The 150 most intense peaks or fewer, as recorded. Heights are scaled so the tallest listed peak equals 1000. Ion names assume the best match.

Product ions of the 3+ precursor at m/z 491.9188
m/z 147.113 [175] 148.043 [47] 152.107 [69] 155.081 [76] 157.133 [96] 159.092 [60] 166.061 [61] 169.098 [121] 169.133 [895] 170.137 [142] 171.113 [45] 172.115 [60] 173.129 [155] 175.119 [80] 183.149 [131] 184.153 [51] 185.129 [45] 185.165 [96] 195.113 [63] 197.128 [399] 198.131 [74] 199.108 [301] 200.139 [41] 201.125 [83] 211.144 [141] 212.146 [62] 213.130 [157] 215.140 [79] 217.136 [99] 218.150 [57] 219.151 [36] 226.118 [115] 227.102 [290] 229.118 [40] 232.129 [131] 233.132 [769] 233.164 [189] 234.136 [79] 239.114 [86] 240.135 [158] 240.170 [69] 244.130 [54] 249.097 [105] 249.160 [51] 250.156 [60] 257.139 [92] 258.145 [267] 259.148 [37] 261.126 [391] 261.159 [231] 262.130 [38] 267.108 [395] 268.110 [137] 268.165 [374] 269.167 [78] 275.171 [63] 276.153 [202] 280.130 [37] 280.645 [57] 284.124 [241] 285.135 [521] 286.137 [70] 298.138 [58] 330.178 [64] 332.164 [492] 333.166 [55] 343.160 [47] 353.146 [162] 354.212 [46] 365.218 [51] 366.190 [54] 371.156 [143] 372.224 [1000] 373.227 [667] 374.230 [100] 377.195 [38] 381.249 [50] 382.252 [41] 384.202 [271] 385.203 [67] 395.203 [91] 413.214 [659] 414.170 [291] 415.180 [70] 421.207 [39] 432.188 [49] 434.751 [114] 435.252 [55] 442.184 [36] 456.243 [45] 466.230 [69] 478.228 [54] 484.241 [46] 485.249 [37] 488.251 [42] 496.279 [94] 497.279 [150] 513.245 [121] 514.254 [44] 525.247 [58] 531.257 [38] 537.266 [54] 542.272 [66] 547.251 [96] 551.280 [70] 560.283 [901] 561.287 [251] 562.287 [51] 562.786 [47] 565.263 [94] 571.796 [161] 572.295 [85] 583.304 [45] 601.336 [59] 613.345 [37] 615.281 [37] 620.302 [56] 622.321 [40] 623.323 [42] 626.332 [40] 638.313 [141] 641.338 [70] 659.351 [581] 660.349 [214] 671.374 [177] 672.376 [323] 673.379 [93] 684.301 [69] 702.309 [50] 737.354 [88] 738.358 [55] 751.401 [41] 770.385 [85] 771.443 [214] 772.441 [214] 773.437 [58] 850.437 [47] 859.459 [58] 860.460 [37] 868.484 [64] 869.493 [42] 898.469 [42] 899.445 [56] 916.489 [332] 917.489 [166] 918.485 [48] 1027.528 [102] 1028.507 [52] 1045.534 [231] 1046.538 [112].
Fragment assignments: y1 (147.11) | y2 (276.15) | y3 (413.21) | y4 (560.28) | y4(2+) (280.65) | y5 (659.35) | y5(2+) (330.18) | y7 (859.46) | y8 (916.49) | y9 (1045.53) | y10(2+) (571.80) | b2 (261.13) | b3 (332.16) | b6 (615.28) | b7 (702.31) | y2-H2O (258.15) | y3-H2O (395.20) | y4-H2O (542.27) | y5-H2O (641.34) | y8-H2O (898.47) | y9-H2O (1027.53) | y9-NH3 (1028.51) | b2-CH4SO (197.13) | b3-CH4SO (268.17) | b4-CH4SO (365.22) | b6-CH4SO (551.28) | b7-CH4SO (638.31) | b7-H2O (684.30) | b8-CH4SO (751.40) | a2 (233.13) | int(APE-H2O) (280.13) | int(PEG) (284.12) | int(APE) (298.14) | int(PEGS) (371.16) | int(VFH) (384.20) | int(PEGSL) (484.24) | int(VFHE) (513.25) | int(PEGSLV) (583.30) | b2-CH4SO iso1 (198.13) | a2 iso1 (234.14) | y2-H2O iso1 (259.15) | b2 iso1 (262.13) | b3-CH4SO iso1 (269.17) | b3 iso1 (333.17) | int(VFH) iso1 (385.20) | y4 iso1 (561.29) | y4 iso2 (562.29) | y10(2+) iso1 (572.30) | y5 iso1 (660.35) | y7 iso1 (860.46) | y8 iso1 (917.49) | y8 iso2 (918.49) | y9 iso1 (1046.54)
Best candidate: M[Oxidation]IAPEGSLVFHEK
Estimated confidence: very high, 99%
Theoretical neutral mass: 1472.7334 Da
Share of listed intensity explained: 44%
Protein match: Phosphatidylinositol transfer protein beta isoform (PITPNB, P48739)
Residues: 74-86
Organism: Homo sapiens
Neutral mass: 1472.735 Da
Residues the ladder does not order: M1-I2
Probably co-isolated: LPVALDPGAK [z=2] - b2 (211.14) | y2 (218.15) | y3 (275.17) | y4 (372.22) | b4 (381.25) | y7 (671.37)

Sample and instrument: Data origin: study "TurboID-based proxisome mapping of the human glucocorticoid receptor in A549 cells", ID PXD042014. Sampled organism(s): Homo sapiens. Recorded for this sample: strain: A549; material: cells; extract: streptavidin pull-down of biotinylated proteins. Proteolytic enzyme: trypsin. Which instrument and fragmentation? Q Exactive HF and HCD.